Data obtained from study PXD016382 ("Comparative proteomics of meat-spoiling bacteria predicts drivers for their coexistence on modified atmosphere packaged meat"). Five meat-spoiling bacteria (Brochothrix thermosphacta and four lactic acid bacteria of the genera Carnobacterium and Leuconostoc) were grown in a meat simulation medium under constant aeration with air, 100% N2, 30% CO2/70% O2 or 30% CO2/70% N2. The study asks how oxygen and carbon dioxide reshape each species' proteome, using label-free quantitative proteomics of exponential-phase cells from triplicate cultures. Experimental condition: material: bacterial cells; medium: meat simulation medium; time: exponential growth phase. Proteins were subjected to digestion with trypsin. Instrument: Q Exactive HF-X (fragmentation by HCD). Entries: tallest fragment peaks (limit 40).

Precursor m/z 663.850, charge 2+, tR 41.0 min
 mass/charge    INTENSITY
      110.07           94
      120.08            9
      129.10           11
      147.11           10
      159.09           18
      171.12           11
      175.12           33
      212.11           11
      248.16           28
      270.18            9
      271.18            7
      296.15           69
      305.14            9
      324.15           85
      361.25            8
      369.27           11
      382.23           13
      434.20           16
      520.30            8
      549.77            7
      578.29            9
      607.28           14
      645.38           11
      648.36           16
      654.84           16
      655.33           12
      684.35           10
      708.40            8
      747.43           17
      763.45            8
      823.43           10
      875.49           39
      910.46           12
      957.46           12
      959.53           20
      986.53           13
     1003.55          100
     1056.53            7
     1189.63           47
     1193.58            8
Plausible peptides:
  HWQQVQTMLR (high)
Modified residues: none
Formula: C58H91N19O15S
Intensity explained: 68%
Bond coverage: 7 of 9
Protein: Histidine--tRNA ligase (hisS, A0A9Q3XUP9)
Species: Leuconostoc gasicomitatum
Precursor neutral mass: 1325.685 Da
Fragment ions:
110.07	imm. H
159.09	imm. W
175.12	y(1)
271.18	y(2)-17
296.15	a(2)
324.15	b(2)
434.20	b(3)-18
520.30	y(4)
648.36	y(5)
654.84	p-18^2
747.43	y(6)
875.49	y(7)
986.53	y(8)-17
1003.55	y(8)
1189.63	y(9)